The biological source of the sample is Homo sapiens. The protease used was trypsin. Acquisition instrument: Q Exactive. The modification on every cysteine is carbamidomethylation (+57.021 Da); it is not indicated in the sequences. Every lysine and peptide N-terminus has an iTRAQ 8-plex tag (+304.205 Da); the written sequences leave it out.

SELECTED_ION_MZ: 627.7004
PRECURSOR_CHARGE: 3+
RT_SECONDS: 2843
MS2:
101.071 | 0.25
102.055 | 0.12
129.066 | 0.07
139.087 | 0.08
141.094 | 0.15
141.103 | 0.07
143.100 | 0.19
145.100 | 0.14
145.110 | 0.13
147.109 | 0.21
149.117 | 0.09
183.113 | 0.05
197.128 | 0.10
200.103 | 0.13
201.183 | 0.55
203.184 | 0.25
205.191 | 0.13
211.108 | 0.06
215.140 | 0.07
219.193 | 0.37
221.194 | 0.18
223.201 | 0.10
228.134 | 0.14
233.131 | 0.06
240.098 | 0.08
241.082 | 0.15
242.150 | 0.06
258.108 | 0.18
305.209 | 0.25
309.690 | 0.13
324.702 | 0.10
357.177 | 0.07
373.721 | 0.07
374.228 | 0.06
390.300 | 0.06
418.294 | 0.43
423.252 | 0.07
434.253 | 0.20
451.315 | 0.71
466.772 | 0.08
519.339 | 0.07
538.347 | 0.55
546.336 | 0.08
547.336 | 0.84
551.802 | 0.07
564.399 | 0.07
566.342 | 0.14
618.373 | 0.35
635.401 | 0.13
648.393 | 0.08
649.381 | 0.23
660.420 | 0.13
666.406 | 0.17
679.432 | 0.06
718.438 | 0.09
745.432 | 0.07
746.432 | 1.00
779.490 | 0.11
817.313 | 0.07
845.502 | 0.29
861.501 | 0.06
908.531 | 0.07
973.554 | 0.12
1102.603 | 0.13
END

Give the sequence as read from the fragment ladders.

Precursor m/z = 627.7004, charge = 3+, neutral mass = 1880.079 Da.

y ions, from the C-terminus, starting at water plus a proton (19.018):
y1 451.315: +432.297 = K(+304.21)
y2 538.347: +87.032 = S
y3 666.406: +128.059 = Q
y4 779.490: +113.084 = L/I
y5 908.531: +129.041 = E
From: last y ion; to: whole peptide (MH+); difference: 972.56 = an open gap

b ladder, starting at 1.007 for a proton, read from the N-terminus:
b1 418.294: +417.287 = L/I with the terminal +304.21
b2 547.336: +129.042 = E
b3 618.373: +71.037 = A
b4 746.432: +128.059 = Q
b5 845.502: +99.070 = V
b6 973.554: +128.052 = Q
b7 1102.603: +129.049 = E

We match the spectrum to LEAQVQELQSK, calculated mass 1880.083 Da. Telling L from I takes more than these masses.

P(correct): 0.99
Assigned peaks: Imm-Q at 101.07; Imm-E at 102.06; internal-AQ at 200.10; internal-QV at 228.13; internal-QE-H2O at 240.10; internal-LQ at 242.15; internal-QE at 258.11; intact tag at 305.21; y3-H2O(2+) at 324.70; internal-VQE at 357.18; a1 at 390.30; b1 at 418.29; y1 at 451.32; a2 at 519.34; y2 at 538.35; b2 at 547.34; b3 at 618.37; y3-H2O at 648.39; y3-NH3 at 649.38; y3 at 666.41; a4 at 718.44; b4 at 746.43; y4 at 779.49; b5 at 845.50; y5 at 908.53; b6 at 973.55; b7 at 1102.60